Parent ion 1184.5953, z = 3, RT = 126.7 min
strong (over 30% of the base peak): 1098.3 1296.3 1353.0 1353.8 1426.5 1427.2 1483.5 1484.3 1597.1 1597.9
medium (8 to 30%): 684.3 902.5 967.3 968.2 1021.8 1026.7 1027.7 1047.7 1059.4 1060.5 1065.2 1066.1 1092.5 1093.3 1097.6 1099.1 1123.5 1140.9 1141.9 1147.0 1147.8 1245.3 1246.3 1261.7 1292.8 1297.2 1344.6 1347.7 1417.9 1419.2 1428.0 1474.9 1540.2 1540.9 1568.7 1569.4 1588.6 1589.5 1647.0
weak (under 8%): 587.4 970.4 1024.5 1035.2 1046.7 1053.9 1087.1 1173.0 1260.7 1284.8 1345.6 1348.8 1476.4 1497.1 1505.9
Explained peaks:
587.4 → b6
684.3 → b7-NH3
902.5 → y16²⁺ or y24³⁺
967.3 → y17²⁺
1026.7 → y10
1027.7 → y10 M+1
1046.7 → b10-NH3
1059.4 → y19²⁺
1065.2 → y29³⁺
1098.3 → y30³⁺
1123.5 → y20²⁺
1147.0 → b20²⁺ or y31³⁺
1245.3 → y22²⁺
1260.7 → y12
1347.7 → y13
1348.8 → y13 M+1
1353.0 → y24²⁺
1426.5 → y25²⁺
1483.5 → y26²⁺
1540.2 → y27²⁺
1568.7 → y28²⁺
1597.1 → y29²⁺
Best candidate: LFVGGLNFNTDEQALEDH(cam)FSSFGPISEVVVVK, 0.25; alternatively LFVGGLNFNTDEQALED(cam)HFSSFGPISEVVVVK, 0.10

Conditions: Organism(s): Rattus norvegicus. Proteins were digested with trypsin. Fragmentation: CID; instrument: LTQ Orbitrap Elite. Expect fragment mass errors of up to 0.5 m/z.